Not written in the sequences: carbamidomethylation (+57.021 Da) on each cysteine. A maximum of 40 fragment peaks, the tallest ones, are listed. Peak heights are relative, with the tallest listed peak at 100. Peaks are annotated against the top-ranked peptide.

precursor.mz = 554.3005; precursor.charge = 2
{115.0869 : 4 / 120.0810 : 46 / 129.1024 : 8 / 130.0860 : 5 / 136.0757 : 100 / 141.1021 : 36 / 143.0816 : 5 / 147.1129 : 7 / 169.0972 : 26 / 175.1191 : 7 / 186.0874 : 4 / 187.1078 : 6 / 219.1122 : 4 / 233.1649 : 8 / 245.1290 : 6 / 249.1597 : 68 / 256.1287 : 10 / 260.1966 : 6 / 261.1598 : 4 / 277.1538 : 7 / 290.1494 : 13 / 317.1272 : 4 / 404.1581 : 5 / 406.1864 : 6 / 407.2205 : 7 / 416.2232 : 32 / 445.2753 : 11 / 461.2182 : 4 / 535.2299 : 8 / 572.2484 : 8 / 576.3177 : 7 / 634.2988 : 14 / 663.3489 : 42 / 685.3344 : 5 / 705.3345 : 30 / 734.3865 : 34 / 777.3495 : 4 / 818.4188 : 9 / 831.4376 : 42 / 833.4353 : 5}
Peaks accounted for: y(1) +K 147.1129 | y(2) +L 260.1966 | y(4) +GQ 445.2753 | y(5) +M 576.3177 | y(6) +S 663.3489 | y(7) +A 734.3865 | y(8) +P 831.4376 | y(8)^2 416.2232 | b(2) +YL 277.1538 | y(1)-H2O 129.1024 | y(1)-NH3 130.0860 | y(8)-H2O^2 407.2205 | a(2) 249.1597 | int. PA-CO 141.1021 | int. PA 169.0972 | int. GQ 186.0874 | int. PAS 256.1287 | int. MGQ 317.1272 | int. SMGQ 404.1581 | int. PASMGQ 572.2484 | imm(Y) 136.0757
Leading candidate: YLPASMGQLK
Reliability: almost certain
PTMs: none | Calculated monoisotopic mass: 1106.5794 Da | Share of listed intensity explained: 72% | Measured neutral mass: 1106.586 Da

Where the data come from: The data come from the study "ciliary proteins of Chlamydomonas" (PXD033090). Sampled organism(s): Chlamydomonas reinhardtii. Recorded for this sample: strain: 21gr (CC-1690, mt+); genotype: wild type; material: cilia. Cleaved with trypsin. The spectra come from Q Exactive HF, and fragmentation was by HCD.